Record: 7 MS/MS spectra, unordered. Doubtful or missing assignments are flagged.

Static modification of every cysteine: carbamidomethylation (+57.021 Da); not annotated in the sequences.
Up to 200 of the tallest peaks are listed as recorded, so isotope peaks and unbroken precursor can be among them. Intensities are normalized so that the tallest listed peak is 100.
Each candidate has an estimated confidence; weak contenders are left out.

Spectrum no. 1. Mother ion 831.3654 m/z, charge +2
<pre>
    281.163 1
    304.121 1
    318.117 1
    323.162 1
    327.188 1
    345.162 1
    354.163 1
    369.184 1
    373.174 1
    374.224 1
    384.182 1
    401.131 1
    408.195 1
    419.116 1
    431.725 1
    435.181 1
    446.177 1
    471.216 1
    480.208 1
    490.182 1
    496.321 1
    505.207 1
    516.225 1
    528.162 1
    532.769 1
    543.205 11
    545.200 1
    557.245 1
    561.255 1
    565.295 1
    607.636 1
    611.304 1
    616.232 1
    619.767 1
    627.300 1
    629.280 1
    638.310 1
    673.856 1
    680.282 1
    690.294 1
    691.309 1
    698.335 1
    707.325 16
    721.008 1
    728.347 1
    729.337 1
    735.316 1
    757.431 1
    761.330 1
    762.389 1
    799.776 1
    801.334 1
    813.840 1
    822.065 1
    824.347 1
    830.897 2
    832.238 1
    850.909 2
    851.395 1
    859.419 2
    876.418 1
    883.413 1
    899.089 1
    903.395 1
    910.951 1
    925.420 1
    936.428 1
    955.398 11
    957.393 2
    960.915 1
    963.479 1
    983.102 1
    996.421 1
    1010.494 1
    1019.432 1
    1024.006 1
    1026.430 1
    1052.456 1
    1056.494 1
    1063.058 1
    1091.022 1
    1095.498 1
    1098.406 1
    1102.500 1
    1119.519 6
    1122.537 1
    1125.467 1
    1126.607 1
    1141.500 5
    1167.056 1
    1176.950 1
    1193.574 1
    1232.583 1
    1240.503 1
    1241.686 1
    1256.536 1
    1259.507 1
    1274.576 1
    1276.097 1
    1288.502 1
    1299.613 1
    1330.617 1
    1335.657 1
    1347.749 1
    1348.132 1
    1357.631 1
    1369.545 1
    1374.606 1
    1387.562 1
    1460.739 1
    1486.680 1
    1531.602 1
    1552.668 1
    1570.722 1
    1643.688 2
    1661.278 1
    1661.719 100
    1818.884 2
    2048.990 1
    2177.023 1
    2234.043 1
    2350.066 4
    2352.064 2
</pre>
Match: unidentified

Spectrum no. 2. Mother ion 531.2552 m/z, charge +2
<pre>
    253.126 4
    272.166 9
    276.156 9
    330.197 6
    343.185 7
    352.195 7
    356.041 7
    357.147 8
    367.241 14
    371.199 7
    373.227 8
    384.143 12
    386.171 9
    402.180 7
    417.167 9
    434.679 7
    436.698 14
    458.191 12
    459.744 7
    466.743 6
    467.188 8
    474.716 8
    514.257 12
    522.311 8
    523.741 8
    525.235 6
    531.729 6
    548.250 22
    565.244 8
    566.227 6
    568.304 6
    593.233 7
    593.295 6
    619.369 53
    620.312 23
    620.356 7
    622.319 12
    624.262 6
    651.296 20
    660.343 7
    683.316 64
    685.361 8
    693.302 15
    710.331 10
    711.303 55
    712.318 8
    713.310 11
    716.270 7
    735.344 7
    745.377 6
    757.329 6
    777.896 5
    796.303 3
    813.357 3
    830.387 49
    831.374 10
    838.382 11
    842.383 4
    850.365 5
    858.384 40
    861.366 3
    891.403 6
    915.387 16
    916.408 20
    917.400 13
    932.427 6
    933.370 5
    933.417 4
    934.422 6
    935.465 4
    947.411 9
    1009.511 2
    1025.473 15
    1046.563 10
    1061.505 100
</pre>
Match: ERDFYFGK, 55% / something else, 45%
Peak identities:
466.743  y_7 2+
514.257  y_4
548.250  b_4
683.316  a_5
693.302  b_5-H2O
711.303  b_5
830.387  a_6
858.384  b_6
915.387  b_7
1061.505  precursor

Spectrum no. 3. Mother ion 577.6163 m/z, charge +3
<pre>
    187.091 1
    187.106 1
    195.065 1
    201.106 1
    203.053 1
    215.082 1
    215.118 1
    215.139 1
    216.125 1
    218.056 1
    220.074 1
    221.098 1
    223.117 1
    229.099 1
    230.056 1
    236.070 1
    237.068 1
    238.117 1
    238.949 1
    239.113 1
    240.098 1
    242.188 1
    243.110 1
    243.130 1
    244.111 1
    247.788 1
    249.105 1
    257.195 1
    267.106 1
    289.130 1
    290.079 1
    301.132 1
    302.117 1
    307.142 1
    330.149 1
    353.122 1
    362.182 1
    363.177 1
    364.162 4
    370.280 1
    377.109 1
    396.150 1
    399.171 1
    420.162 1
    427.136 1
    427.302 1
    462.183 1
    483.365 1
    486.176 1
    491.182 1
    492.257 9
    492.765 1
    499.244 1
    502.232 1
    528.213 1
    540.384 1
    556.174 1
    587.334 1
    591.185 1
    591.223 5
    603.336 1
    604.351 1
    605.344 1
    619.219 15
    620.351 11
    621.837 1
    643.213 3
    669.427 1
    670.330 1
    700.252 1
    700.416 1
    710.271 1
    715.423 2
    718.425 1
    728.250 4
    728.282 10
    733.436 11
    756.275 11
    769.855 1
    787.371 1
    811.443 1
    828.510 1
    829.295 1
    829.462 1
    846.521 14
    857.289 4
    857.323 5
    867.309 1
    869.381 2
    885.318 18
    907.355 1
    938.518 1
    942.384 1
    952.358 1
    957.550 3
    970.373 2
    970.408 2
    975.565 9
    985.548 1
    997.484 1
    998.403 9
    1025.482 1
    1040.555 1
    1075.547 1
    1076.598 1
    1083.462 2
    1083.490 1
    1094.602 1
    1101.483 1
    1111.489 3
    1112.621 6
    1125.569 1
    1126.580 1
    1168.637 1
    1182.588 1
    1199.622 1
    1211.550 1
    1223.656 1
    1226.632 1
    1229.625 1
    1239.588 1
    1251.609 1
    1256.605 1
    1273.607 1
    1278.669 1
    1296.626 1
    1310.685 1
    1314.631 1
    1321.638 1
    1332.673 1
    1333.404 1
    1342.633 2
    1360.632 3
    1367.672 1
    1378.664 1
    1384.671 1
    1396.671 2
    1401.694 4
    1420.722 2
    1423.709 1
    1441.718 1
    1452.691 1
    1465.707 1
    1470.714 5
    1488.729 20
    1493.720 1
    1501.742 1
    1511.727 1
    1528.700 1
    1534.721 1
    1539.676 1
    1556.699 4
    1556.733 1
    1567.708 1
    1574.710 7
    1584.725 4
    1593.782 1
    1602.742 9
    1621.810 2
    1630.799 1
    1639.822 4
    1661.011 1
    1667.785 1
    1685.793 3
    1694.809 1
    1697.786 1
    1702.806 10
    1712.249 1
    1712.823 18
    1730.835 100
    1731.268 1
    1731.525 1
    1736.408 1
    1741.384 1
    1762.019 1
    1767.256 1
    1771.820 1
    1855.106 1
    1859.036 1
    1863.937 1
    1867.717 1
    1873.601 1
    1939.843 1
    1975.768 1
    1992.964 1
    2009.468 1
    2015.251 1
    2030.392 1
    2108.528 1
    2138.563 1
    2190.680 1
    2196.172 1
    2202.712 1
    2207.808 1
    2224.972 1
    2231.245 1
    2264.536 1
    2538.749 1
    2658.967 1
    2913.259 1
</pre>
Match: unidentified

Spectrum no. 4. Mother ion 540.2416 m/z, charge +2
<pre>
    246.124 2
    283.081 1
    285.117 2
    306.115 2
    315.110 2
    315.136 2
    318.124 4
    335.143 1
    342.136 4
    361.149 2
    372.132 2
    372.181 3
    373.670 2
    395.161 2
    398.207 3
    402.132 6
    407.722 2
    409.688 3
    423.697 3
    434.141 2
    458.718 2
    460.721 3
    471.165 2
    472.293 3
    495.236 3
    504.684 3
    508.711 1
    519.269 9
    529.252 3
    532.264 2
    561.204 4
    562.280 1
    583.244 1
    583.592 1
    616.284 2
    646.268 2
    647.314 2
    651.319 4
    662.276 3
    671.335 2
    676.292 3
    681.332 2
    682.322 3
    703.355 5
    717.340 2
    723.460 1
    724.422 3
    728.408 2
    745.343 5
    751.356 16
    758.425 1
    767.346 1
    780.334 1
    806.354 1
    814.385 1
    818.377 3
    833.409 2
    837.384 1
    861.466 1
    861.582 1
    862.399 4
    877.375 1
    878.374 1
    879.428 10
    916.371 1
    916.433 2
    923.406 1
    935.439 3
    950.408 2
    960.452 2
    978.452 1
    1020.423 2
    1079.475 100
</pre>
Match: no peptide assigned

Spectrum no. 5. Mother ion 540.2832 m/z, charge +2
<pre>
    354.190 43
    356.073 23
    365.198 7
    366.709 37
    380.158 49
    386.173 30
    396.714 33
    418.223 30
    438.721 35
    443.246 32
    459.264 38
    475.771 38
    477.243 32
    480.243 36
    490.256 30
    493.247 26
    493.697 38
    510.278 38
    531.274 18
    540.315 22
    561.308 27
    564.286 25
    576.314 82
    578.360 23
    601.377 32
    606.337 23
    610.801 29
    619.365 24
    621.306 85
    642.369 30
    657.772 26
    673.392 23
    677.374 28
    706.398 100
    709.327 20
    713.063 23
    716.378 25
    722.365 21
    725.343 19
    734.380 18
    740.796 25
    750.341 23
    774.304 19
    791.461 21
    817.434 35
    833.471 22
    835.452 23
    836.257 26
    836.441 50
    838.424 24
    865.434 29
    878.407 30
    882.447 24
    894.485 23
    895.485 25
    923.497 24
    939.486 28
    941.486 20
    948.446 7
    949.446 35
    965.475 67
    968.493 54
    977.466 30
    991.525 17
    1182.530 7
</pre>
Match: no reliable match

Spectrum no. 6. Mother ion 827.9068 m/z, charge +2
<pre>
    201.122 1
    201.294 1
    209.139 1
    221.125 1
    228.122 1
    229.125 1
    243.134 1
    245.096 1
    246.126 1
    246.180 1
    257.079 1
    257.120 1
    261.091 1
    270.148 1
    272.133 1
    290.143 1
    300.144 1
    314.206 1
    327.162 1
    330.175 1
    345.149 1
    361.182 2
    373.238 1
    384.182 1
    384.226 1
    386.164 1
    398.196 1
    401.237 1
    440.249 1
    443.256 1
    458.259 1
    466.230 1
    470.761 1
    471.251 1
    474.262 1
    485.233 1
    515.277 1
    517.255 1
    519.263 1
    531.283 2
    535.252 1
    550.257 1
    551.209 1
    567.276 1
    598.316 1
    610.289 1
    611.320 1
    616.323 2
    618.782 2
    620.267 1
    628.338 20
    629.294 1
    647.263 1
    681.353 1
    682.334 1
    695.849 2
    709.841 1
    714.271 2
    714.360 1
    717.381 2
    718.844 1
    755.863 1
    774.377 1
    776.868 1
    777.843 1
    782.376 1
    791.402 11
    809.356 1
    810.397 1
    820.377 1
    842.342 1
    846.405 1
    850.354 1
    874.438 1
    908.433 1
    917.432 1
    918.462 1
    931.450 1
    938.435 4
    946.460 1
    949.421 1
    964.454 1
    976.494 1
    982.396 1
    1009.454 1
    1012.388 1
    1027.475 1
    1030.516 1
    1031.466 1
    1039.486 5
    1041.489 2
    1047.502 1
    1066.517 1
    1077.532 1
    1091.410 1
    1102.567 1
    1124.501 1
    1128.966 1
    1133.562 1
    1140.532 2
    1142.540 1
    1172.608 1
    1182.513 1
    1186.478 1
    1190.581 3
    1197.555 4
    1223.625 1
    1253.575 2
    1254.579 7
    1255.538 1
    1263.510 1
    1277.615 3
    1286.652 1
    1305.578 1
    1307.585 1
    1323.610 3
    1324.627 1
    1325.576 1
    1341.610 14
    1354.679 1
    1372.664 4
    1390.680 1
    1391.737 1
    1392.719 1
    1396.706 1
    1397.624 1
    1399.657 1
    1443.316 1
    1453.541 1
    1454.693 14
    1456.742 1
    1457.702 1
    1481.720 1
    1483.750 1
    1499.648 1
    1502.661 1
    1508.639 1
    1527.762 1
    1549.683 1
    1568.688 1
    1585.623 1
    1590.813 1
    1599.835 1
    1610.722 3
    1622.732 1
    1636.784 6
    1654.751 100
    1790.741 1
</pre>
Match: unassigned

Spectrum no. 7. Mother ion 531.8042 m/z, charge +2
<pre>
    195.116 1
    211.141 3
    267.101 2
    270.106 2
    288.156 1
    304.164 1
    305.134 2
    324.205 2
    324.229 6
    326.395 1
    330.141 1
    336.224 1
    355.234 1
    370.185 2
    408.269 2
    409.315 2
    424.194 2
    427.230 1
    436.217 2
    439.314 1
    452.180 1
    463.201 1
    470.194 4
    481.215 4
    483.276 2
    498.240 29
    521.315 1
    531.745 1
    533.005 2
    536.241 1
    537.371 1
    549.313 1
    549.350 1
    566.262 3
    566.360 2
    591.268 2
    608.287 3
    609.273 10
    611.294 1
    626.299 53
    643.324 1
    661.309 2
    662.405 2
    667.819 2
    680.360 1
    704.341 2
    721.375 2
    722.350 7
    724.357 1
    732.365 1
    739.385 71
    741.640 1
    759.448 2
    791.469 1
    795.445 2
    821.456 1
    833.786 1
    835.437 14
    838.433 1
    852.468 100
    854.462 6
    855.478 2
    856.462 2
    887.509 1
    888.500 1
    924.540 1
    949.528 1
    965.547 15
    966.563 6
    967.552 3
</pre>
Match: PILLQGHER, 90%
Peak identities:
211.141  b_2
304.164  y_2
305.134  y_5-NH3 2+
324.229  b_3
355.234  int. LLQ
424.194  y_3-NH3
481.215  y_4-NH3
483.276  y_8 2+
498.240  y_4
608.287  y_5-H2O
609.273  y_5-NH3
626.299  y_5
721.375  y_6-H2O
722.350  y_6-NH3
739.385  y_6
759.448  b_7
835.437  y_7-NH3
852.468  y_7
888.500  b_8
965.547  y_8

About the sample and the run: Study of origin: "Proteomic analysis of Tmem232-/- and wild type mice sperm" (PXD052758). This sample is of Mus musculus origin. Digestion enzyme: trypsin. These spectra were measured on timsTOF Pro. Multiply charged fragments may be listed at their singly charged m/z, since the data were charge-deconvoluted.